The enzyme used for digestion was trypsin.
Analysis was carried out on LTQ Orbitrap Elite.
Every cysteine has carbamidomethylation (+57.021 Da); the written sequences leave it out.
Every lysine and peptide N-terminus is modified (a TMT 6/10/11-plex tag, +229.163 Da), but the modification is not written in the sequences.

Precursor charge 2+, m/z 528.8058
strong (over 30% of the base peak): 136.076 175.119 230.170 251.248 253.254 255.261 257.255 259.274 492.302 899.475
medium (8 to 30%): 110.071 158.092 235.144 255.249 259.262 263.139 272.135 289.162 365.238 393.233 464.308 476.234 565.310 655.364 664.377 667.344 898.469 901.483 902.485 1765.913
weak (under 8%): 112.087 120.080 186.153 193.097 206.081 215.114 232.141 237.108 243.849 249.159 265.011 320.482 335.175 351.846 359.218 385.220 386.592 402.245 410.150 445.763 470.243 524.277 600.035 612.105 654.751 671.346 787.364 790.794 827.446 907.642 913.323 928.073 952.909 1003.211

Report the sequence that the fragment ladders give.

The precursor at m/z 528.8058, charge 2+, has a neutral mass of 1055.597 Da.

y ions read from the C-terminal end; the starting point is water plus a proton (19.018):
y1 175.119: +156.101 = R
y2 232.141: +57.022 = G
y3 289.162: +57.021 = G
y4 402.245: +113.083 = L/I
y5 565.310: +163.065 = Y
y6 664.377: +99.067 = V
Intact peptide (MH+) less the final y ion: 392.23 = Y with the terminal +229.16

b-ion ladder, read starting at the N-terminus, from a single proton (1.007):
b1 393.233: +392.226 = Y with the terminal +229.16
b2 492.302: +99.069 = V
b3 655.364: +163.062 = Y

The assignment is YVYIGGR, and calculation gives its mass as 1055.597 Da. The steps do not tell L from I, so the letters chosen there are not shown by the ladders.

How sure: 99%
Fragment annotation:
  112.087 imm. R-NH3
  136.076 imm. Y
  158.092 y1-NH3
  175.119 y1
  215.114 y2-NH3
  230.170 whole tag
  232.141 y2
  272.135 y3-NH3
  289.162 y3
  365.238 a1
  385.220 y4-NH3
  393.233 b1
  402.245 y4
  464.308 a2
  492.302 b2
  565.310 y5
  655.364 b3
  664.377 y6